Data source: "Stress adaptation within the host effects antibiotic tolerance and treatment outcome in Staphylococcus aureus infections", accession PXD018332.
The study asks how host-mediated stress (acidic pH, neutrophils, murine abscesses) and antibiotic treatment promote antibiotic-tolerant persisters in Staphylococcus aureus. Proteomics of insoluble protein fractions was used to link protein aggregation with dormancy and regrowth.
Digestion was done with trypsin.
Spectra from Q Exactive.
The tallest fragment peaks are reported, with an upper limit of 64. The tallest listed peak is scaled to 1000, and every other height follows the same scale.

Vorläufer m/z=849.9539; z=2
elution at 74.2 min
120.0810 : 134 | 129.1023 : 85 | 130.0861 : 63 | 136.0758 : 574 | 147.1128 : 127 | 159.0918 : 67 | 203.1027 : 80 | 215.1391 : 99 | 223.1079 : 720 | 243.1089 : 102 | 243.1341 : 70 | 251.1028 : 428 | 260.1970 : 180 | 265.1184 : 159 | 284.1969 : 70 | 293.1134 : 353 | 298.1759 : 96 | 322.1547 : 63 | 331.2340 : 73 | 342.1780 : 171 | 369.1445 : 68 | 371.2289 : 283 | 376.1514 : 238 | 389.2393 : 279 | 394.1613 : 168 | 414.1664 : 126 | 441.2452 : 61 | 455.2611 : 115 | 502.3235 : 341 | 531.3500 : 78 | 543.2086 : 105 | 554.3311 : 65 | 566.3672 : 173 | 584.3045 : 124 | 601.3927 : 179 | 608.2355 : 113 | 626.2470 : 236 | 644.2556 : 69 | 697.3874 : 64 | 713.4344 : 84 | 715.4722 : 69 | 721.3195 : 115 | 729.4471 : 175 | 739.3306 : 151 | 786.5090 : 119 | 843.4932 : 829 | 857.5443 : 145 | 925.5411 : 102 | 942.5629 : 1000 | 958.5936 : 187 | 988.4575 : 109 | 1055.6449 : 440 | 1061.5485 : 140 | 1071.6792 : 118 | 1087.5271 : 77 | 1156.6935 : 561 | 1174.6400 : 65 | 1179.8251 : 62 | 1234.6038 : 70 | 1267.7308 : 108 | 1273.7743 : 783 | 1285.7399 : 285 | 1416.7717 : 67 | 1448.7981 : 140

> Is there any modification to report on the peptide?
No, nothing to report.

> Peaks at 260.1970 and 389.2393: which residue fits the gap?
Gap: 129.0423 | Match: glutamate (E) | Residue mass: 129.0426

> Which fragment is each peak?
129.1023 y1-H2O+, 130.0861 y1-NH3+, 136.0758 immonium Y, 147.1128 y1+, 215.1391 internal TL, 223.1079 a2+, 243.1089 internal NQ, 243.1341 internal IE, 251.1028 b2+, 260.1970 y2+, 265.1184 internal YE-CO, 293.1134 internal YE, 342.1780 internal VNQ, 371.2289 y3-H2O+, 376.1514 internal YET-H2O, 389.2393 y3+, 394.1613 internal YET, 414.1664 b3+, 441.2452 internal VNQV, 455.2611 internal LVNQ, 502.3235 y4+, 543.2086 b4+, 601.3927 y5+, 626.2470 b5-H2O+, 644.2556 b5+, 729.4471 y6+, 739.3306 b6-H2O+, 843.4932 y7+, 925.5411 y8-NH3+, 942.5629 y8+, 1055.6449 y9+, 1156.6935 y10+, 1267.7308 y11-H2O+, 1285.7399 y11+, 1448.7981 y12+

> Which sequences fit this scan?
#1 SYYETLVNQVIELK (prob. 99%)

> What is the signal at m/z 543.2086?
m/z 543.2086 is b4+: the first 4 residues (SYYE), charge 1+.